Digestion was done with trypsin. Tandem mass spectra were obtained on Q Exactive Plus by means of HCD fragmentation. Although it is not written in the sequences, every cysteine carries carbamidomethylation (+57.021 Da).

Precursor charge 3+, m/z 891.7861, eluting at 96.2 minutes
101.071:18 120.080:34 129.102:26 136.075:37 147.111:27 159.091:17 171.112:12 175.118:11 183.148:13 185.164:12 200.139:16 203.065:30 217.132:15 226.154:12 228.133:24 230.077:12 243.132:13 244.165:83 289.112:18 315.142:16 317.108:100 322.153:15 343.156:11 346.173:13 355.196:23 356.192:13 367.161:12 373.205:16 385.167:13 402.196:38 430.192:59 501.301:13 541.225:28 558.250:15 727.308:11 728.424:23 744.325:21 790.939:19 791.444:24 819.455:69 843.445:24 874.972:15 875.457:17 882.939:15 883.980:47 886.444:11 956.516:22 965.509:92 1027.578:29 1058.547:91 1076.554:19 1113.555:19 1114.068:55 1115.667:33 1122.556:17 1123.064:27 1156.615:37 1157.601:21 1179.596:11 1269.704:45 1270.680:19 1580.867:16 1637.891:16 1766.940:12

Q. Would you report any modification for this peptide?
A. None to report.

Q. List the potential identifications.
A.
  SDNLQWYEGPTLLEALDNLKEPK - almost certain, 99%

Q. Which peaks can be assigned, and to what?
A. 101.07 imm. Q, 129.10 y1-H2O, 136.08 imm. Y, 147.11 y1, 159.09 imm. W, 200.14 int. NL-CO, 203.07 b2, 226.15 y2-H2O, 228.13 int. NL, 230.08 int. DN, 243.13 int. LE, 244.17 y2, 289.11 a3, 315.14 int. QW, 317.11 b3, 343.16 int. DNL, 355.20 y3-H2O, 356.19 int. NLQ, 373.21 y3, 385.17 int. EGPT, 402.20 a4, 430.19 b4, 501.30 y4, 541.23 b5-NH3, 558.25 b5, 727.31 b6-NH3, 728.42 y6, 744.33 b6, 790.94 y14(2+), 791.44 y14(2+)+i, 819.46 y15(2+), 843.45 y7, 874.97 y16-H2O(2+), 875.46 y16-NH3(2+), 883.98 y16(2+), 956.52 y17-H2O(2+), 965.51 y17(2+), 1027.58 y9, 1058.55 y18(2+), 1113.56 y19-H2O(2+), 1114.07 y19-NH3(2+), 1122.56 y19(2+), 1123.06 y19(2+)+i, 1156.62 y10, 1269.70 y11, 1580.87 y14, 1637.89 y15, 1766.94 y16

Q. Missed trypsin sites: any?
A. n = 1; after K20.

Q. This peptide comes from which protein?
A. Elongation factor 1-alpha (AXG93_1129s1200, A0A176W2I0), residues 214 to 236 (not unique: other genes encoding it, 1).

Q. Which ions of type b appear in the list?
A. b2, b3, b4, b5 and b6.